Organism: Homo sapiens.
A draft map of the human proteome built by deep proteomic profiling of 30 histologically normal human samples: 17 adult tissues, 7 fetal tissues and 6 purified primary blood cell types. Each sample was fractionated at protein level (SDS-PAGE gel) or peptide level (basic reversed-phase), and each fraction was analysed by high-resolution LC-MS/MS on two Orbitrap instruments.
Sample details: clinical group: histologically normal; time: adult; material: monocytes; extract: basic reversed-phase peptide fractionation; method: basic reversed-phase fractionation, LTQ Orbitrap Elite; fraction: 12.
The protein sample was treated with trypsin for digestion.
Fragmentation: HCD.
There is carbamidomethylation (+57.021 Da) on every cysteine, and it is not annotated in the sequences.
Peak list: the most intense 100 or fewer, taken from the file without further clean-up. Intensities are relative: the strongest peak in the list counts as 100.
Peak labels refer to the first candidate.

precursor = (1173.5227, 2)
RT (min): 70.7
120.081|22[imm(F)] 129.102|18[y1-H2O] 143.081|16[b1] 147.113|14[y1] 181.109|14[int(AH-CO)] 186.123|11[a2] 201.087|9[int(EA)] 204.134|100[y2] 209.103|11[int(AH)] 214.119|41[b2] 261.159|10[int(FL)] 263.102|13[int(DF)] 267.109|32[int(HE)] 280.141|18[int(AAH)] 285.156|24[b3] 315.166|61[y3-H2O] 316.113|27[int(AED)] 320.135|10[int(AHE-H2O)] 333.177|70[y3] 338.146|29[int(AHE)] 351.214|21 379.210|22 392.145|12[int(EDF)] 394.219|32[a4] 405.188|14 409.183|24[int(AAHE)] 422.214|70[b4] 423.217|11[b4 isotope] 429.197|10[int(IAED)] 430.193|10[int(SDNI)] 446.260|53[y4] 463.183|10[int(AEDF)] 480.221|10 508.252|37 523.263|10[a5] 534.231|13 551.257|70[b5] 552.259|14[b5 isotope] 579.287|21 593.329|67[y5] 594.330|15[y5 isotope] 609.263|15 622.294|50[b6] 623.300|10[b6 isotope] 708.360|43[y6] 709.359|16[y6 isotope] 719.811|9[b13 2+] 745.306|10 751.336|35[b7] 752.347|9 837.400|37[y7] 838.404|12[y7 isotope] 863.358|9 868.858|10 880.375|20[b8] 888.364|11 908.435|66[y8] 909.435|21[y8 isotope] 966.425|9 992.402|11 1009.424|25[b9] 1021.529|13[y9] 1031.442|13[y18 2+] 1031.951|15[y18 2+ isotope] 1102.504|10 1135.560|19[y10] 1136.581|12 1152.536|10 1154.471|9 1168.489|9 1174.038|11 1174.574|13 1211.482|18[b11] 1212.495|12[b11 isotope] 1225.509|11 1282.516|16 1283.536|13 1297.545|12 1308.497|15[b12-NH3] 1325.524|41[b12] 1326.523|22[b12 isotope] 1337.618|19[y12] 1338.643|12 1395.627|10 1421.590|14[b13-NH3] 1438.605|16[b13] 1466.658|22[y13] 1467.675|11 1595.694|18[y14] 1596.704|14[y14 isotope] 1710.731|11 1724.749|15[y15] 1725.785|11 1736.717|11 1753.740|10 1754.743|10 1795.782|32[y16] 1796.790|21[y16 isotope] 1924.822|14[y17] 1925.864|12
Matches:
- [Carbamyl]-VAAHEAEEESDNIAEDFLEGK (0.99)
Molecular formula: C98H148N26O41; Mass error: +0.6 ppm; Explained intensity: 79%; Backbone bonds with an ion: 19 of 20; From protein: Vacuolar protein sorting-associated protein 37A (VPS37A, Q8NEZ2)